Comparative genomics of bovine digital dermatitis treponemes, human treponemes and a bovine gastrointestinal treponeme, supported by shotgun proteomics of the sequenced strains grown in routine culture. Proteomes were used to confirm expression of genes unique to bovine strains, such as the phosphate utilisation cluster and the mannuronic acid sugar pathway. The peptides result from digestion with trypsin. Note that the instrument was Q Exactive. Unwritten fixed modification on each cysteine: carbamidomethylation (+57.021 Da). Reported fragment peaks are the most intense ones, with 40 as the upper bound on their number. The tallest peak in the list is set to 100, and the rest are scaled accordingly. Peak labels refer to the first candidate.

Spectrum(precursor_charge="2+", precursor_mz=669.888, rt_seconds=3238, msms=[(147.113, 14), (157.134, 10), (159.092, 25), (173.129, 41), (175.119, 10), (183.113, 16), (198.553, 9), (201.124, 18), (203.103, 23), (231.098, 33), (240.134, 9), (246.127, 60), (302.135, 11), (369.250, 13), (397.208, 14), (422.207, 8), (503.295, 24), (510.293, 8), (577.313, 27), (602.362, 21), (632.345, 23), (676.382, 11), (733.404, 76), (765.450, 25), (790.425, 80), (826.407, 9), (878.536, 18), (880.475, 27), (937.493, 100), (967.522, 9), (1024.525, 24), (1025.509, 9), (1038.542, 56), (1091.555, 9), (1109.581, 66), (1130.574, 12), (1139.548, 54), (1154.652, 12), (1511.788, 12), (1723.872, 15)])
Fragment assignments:
m/z 147.113: y(1)
m/z 765.450: y(6)
m/z 878.536: y(7)
m/z 1154.652: y(9)
m/z 157.134: a(2)
Interpretation: IAEFIFTEIKK
How sure: highly likely, 90%
Elemental formula: C65H103N13O17 | Theoretical neutral mass: 1337.7595 Da | Matched intensity: 8% | Backbone bonds with an ion: 4 of 10 | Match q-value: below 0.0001 | Neutral mass: 1337.761 Da